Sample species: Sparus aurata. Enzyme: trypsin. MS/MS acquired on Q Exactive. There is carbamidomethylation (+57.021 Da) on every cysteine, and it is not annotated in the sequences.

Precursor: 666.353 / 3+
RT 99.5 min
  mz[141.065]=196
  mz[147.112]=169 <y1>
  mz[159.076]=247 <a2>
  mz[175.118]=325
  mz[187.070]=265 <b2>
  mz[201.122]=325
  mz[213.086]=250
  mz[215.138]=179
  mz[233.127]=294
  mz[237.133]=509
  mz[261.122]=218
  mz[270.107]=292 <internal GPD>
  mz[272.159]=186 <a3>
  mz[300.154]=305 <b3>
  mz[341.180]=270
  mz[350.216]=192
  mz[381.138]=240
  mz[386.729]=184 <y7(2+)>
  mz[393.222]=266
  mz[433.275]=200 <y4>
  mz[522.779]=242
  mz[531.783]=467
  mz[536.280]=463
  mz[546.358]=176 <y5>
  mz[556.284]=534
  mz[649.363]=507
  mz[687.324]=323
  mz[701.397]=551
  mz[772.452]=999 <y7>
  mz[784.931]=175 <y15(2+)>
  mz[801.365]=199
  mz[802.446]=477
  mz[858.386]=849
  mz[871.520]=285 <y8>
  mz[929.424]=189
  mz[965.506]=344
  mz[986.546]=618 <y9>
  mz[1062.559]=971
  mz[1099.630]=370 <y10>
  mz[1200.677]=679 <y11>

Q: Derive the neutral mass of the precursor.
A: 1996.037 Da, from (m/z − 1.00728) × 3.

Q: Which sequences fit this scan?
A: ADIEGPDVTIDVPEIGTKK (prob. 0.99)
Apparently also in the isolation window: VHLDAITSDNAGNMYAFR, 3+, precursor 665.65. Ions: 175.118: y1, 237.133: b2, 350.216: b3, 393.222: y3, 536.280: b5, 556.284: y4, 649.363: b6, 687.324: y5, 801.365: y6, 858.386: y7, 929.424: y8